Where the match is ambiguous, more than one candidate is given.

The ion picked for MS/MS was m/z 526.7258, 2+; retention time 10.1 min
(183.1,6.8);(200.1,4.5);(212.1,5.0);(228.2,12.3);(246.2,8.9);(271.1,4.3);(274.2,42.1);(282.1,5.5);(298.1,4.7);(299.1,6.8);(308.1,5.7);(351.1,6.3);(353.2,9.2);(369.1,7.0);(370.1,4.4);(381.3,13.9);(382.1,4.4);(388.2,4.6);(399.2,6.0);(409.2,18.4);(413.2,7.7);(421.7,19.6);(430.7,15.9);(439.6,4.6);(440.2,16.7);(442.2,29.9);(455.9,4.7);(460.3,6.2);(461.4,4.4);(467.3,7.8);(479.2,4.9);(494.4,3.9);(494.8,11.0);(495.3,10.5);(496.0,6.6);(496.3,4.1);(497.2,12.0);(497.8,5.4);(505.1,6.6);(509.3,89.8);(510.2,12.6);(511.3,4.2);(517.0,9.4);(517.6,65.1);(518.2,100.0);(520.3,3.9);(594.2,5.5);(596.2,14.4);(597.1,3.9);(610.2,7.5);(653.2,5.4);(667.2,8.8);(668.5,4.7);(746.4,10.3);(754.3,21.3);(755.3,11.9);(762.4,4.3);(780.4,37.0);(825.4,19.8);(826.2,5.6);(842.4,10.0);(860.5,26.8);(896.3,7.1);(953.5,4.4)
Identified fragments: {"a2+": 200.1, "b2+": 228.2, "b3-NH3+": 298.1, "b4-NH3+": 369.1, "y7++": 413.2, "b5-NH3+": 440.2, "y3+": 467.3, "precursor-H2O++": 517.6, "y4+": 596.2, "y4+ iso1": 597.1, "y5+": 667.2, "b7+": 746.4, "y7+": 825.4, "y7+ iso1": 826.2}
Candidate sequences:
1. QVSAAEC[+57.0215]C[+57.0215]K: 95%
Calculated mass: 1051.4427 Da
Error: -5.3 ppm
Share of listed intensity explained: 22%
Precursor neutral mass: 1051.437 Da

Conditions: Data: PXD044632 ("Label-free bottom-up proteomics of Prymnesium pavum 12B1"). Source organism: Prymnesium parvum. Sample details: strain: 12B1; material: lyophilized cell pellet; extract: tryptic peptides (urea/SDS lysate). Digestion was done with trypsin. Acquisition: CID on Orbitrap Fusion. Expect fragment mass errors of up to 0.5 m/z.